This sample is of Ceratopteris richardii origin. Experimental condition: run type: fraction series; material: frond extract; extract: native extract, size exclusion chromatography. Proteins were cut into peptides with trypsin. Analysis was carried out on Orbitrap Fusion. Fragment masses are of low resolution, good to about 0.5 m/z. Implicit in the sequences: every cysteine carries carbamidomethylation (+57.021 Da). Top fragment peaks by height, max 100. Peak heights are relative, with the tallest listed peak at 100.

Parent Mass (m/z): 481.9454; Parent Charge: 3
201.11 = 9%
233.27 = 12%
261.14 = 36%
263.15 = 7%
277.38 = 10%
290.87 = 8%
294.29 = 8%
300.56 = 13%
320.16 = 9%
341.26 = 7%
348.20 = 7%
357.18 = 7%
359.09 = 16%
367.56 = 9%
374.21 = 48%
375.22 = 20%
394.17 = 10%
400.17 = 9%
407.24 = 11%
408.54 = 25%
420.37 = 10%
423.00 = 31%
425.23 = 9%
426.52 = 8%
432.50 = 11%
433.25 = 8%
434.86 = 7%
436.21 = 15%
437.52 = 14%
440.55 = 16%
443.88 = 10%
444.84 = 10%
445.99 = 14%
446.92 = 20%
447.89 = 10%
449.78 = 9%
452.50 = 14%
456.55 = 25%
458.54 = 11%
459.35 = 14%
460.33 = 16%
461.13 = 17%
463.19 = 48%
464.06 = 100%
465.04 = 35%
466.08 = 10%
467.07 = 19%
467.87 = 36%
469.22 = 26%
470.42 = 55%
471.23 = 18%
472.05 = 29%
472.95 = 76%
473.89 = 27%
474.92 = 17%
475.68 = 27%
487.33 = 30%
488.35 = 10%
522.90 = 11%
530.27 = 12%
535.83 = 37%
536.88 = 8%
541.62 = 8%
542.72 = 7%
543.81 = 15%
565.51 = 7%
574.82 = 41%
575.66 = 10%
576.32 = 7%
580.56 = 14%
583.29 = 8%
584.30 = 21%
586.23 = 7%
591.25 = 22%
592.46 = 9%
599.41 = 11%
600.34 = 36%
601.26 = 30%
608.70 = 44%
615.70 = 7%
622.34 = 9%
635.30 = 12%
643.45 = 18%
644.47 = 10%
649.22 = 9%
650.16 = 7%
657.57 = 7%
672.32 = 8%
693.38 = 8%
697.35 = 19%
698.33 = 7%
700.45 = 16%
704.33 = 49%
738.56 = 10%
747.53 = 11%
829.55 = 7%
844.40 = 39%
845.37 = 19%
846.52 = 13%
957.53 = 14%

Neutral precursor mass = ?
The expression (m/z − 1.00728) × 3 evaluates to 1442.814 Da.

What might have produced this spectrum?
DLKPENFLLLNK (near certain)

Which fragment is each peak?
- 201.11: a2
- 261.14: y2
- 374.21: y3
- 423.00: b7^2+
- 436.21: b4-H2O
- 470.42: b8-H2O^2+
- 487.33: y4
- 488.35: y4 M+1
- 535.83: b9^2+
- 583.29: b5
- 600.34: y5
- 608.70: y10^2+
- 697.35: b6
- 698.33: b6 M+1
- 747.53: y6
- 844.40: b7
- 845.37: b7 M+1
- 957.53: b8

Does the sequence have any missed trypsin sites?
Zero missed sites.

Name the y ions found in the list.
y2, y3, y4, y5, y6 and y10.

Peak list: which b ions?
b5, b6, b7, b8 and b9.

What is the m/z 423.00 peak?
m/z 423.00 is identified as b7^2+, representing the first 7 residues (DLKPENF), charge 2+.